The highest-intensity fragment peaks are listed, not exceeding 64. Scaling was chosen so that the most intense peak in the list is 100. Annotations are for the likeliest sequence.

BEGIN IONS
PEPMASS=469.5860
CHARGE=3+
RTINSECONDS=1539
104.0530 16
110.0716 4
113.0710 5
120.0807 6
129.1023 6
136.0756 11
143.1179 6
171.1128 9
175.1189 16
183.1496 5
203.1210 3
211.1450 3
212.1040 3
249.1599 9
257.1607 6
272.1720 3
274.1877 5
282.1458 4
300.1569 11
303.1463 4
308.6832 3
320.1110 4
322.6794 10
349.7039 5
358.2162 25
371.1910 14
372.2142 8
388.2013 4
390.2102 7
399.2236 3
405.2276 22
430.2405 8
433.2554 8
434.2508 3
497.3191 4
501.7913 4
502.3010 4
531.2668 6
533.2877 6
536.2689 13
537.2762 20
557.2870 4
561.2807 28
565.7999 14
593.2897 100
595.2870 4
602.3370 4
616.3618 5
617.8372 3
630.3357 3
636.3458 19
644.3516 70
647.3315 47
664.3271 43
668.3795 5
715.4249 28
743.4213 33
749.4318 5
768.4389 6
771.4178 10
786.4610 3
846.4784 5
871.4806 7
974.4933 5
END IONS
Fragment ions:
175.1189 y1
274.1877 y2
405.2276 y3
536.2689 y4
593.2897 y5
664.3271 y6
974.4933 y9
565.7999 y10++
647.3315 y11++
433.2554 b3
644.3516 b5
322.6794 b5++
743.4213 b6
372.2142 b6++
871.4806 b8
257.1607 y2-NH3
388.2013 y3-NH3
557.2870 y10-NH3++
399.2236 b7-NH3++
249.1599 a2
715.4249 a6
143.1179 VA-CO internal
171.1128 VA internal
212.1040 PN internal
320.1110 GMM internal
531.2668 YRPN internal
104.0530 imm M
136.0756 imm Y
First choice: LYRPNVAGMMVR
Match confidence: 99%
Other contenders: -
Modifications: none | Elemental formula: C61H103N19O15S2 | Calculated monoisotopic mass: 1405.7322 Da | Matched intensity: 67% | Protein's organism: Akkermansia muciniphila | Neutral mass: 1405.736 Da | Residues the ladder does not order: P4-N5
Probably co-isolated: RATTMPLVFQSR, charge 3, m/z 469.59; its peaks: y3 390.2102, b4 430.2405, y4 537.2762, b5 561.2807, y5 636.3458, y6 749.4318, b7 771.4178, y7 846.4784

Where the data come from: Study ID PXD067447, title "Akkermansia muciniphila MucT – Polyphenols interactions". This sample is of Akkermansia muciniphila ATCC BAA-835 origin. Recorded for this sample: strain: MucT (ATCC BAA-835); material: cells; medium: basal medium; treatment: vehicle control; time: 21 h. Enzyme used for proteolysis: trypsin. Instrument: Orbitrap Exploris 480; fragmentation: HCD.